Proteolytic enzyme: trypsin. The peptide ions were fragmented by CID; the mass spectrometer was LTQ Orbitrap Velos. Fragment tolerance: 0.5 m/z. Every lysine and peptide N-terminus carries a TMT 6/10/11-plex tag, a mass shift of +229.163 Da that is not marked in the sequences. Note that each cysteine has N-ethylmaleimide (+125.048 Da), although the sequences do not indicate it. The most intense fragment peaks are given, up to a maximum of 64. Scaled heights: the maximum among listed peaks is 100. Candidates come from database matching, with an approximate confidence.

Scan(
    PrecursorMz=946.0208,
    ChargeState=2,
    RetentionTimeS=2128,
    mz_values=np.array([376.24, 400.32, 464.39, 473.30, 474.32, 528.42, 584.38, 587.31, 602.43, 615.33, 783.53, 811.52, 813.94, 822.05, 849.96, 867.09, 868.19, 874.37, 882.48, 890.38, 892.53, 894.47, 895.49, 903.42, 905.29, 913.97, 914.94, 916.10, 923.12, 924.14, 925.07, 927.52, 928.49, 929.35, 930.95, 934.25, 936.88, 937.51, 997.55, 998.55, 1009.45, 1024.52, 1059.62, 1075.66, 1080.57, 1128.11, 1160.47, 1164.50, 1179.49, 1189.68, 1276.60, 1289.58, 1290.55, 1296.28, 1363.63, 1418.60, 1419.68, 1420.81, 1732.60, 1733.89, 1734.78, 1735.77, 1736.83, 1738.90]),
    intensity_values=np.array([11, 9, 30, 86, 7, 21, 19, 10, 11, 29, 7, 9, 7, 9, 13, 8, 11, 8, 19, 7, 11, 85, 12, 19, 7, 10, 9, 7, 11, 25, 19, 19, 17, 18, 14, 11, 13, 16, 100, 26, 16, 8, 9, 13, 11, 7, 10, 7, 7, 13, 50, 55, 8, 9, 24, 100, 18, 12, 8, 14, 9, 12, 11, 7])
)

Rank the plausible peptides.
1. GLQSPVADYEEPK (prob. 0.99)

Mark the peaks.
| m/z | ion |
|---|---|
| 376.24 | y(1)+ |
| 473.30 | y(2)+ |
| 602.43 | y(3)+ |
| 894.47 | y(5)+ |
| 1009.45 | y(6)+ |
| 1080.57 | y(7)+ |
| 1179.49 | y(8)+ |
| 1276.60 | y(9)+ |
| 1363.63 | y(10)+ |
| 400.32 | b(2)+ |
| 528.42 | b(3)+ |
| 615.33 | b(4)+ |
| 811.52 | b(6)+ |
| 882.48 | b(7)+ |
| 997.55 | b(8)+ |
| 1160.47 | b(9)+ |
| 1289.58 | b(10)+ |
| 1418.60 | b(11)+ |
| 584.38 | y(3)-H2O+ |
| 587.31 | a(4)+ |
| 783.53 | a(6)+ |
| 936.88 | parent-H2O++ |
| 474.32 | y(2)+ iso1 |
| 895.49 | y(5)+ iso1 |
| 998.55 | b(8)+ iso1 |
| 1290.55 | b(10)+ iso1 |
| 1419.68 | b(11)+ iso1 |

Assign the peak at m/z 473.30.
What appears at m/z 473.30 is y(2)+, namely the last 2 residues (PK), charge 1+.

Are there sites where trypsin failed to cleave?
None.

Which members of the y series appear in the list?
y1, y2, y3, y5, y6, y7, y8, y9 and y10.

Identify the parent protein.
Low affinity immunoglobulin gamma Fc region receptor III-A (Fcgr4, A0A0B4J1G0), residues 227 to 239.